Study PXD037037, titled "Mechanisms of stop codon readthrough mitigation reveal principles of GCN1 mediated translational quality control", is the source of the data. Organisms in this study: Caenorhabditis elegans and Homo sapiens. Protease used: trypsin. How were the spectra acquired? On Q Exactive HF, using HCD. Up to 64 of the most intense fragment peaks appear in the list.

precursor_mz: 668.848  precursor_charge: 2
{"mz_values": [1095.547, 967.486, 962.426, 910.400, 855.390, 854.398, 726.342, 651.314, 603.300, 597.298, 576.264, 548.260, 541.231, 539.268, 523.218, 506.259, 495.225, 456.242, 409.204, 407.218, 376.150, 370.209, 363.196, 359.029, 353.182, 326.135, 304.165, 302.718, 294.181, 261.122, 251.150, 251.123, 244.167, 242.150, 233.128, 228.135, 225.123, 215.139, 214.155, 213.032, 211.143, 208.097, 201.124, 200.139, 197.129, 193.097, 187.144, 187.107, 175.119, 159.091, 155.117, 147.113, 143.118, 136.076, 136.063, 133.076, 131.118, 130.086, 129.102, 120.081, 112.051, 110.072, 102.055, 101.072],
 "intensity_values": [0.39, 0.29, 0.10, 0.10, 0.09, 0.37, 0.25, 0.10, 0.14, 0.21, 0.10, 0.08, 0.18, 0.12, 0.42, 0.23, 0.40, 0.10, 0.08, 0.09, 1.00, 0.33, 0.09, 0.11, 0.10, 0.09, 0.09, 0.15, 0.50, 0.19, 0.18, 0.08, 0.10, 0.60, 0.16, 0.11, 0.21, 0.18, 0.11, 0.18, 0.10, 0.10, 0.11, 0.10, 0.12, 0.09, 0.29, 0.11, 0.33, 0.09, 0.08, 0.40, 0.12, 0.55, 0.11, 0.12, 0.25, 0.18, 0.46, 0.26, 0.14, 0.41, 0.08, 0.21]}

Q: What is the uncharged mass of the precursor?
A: 1335.681 Da; that is (m/z − 1.00728) times 2.

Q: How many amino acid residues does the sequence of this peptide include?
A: Residue count: 11.

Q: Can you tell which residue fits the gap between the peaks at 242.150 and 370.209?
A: Gap: 128.059 | Match: glutamine (Q) | Residue mass: 128.059

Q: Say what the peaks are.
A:
| m/z | ion |
|---|---|
| 175.119 | y1 +R |
| 363.196 | y3 +TS |
| 597.298 | y5 +AY |
| 726.342 | y6 +E |
| 854.398 | y7 +Q |
| 967.486 | y8 +I |
| 1095.547 | y9 +Q |
| 242.150 | b2 +IQ |
| 370.209 | b3 +Q |
| 539.268 | y9-H2O²⁺ |
| 603.300 | y10-H2O²⁺ |
| 225.123 | b2-NH3 |
| 353.182 | b3-NH3 |
| 214.155 | a2 |
| 101.072 | Q immonium |
| 102.055 | E immonium |
| 136.076 | Y immonium |

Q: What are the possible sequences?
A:
1. IQQIQEAYTSR, 99%

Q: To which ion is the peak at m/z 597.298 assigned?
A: Peak at m/z 597.298, assigned y5: the last 5 residues (AYTSR), charge 1+.